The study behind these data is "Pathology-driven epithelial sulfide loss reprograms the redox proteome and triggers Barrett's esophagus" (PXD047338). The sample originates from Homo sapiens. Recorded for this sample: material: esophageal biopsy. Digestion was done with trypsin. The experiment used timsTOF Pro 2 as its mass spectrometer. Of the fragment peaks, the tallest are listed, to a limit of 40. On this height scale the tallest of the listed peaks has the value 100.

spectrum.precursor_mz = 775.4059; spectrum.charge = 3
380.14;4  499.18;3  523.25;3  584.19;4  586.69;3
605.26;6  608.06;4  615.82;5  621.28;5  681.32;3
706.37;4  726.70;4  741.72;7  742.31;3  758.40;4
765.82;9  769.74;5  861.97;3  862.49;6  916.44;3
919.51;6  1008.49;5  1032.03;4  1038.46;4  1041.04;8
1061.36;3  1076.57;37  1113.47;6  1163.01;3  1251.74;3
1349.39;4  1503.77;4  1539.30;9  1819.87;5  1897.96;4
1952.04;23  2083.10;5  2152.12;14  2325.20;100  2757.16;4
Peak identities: [(769.74, "precursor-NH3+++"), (919.51, "y16++"), (1008.49, "y9"), (1032.03, "y18-H2O++"), (1041.04, "y18++"), (1076.57, "y19++"), (1952.04, "y17"), (2152.12, "y19")]
Candidate: TAAENDFVVLKKDVDAAYLNK
Probability: 90%
Mods: none | Chemical formula: C104H166N26O34 | Monoisotopic mass: 2323.2060 Da | Precursor mass error: -4.3 ppm | Matched intensity: 30% | Protein match: Keratin, type II cytoskeletal 4 (KRT4, P19013) | Location: 235-255 | Precursor neutral mass: 2323.196 Da